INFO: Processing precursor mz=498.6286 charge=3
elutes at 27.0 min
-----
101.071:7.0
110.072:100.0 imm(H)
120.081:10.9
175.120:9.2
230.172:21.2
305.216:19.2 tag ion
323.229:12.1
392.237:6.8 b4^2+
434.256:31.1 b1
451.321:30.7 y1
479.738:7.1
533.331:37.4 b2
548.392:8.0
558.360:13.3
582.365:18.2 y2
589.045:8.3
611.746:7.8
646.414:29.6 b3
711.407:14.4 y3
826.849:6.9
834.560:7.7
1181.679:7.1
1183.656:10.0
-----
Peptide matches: {"(+304.21)-EVIHEMK(+304.21)": "99%"}
PTMs: a TMTpro tag on the N-terminus and a TMTpro tag on K7 | Precursor mass error: +4.7 ppm | Share of listed intensity explained: 68% | Backbone bonds with an ion: 6 of 6 | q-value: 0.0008 | Taxon: Mus musculus | Precursor neutral mass: 1492.864 Da | Order taken from the database: none

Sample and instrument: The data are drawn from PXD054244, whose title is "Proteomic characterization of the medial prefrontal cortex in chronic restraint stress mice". The sample analysed here came from Mus musculus. Experimental condition: material: medial prefrontal cortex. Digestion of the proteins employed trypsin. Run on Orbitrap Fusion Lumos.